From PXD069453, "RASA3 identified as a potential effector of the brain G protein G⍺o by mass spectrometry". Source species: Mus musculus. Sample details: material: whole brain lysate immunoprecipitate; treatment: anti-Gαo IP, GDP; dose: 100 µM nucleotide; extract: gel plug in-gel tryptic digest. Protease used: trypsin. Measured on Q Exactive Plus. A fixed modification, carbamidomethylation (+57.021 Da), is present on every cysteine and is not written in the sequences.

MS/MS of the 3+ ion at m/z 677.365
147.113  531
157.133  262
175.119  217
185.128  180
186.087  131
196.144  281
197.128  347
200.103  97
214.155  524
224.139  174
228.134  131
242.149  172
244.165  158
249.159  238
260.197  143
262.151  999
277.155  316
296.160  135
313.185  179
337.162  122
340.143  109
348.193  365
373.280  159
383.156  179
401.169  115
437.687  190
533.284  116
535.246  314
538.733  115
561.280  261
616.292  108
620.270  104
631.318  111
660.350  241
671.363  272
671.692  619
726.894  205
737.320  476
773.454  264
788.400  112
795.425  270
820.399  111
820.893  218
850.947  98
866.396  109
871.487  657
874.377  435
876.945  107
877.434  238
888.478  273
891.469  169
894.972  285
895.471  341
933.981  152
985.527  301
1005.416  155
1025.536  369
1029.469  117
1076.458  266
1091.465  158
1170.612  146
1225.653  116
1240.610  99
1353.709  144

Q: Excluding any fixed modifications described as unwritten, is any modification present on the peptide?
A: Negative.

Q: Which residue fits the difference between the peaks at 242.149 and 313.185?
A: Peak-to-peak difference 71.036; matches alanine (A), residue mass 71.037.

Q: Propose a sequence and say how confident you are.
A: QLAQHVQSLHDERDLIK, probability 99%

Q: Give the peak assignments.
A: 147.113: y1 | 157.133: int LA-28 | 185.128: int LA | 200.103: int AQ | 214.155: a2 | 224.139: b2-18 | 228.134: int VQ | 242.149: b2 | 260.197: y2 | 296.160: b3-17 | 313.185: b3 | 337.162: int AQH | 373.280: y3 | 561.280: b5-17 | 660.350: b6-17 | 671.363: parent-18^3 | 671.692: parent-17^3 | 726.894: y12^2 | 773.454: y6 | 788.400: b7-17 | 795.425: y13^2 | 820.399: b14-18^2 | 820.893: b14-17^2 | 850.947: y14-17^2 | 876.945: b15-18^2 | 877.434: b15-17^2 | 888.478: y7 | 894.972: y15^2 | 895.471: y15^2 M+1 | 933.981: b16-17^2 | 1025.536: y8 | 1225.653: y10 | 1240.610: b11-17 | 1353.709: y11

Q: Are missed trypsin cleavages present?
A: 1, C-terminal to R13.

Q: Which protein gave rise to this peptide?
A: Myosin phosphatase Rho-interacting protein (Q8C8T6), residues 940 to 956 (shared; other genes: 1).

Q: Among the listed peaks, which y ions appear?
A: y1, y2, y3, y6, y7, y8, y10, y11, y12, y13 and y15.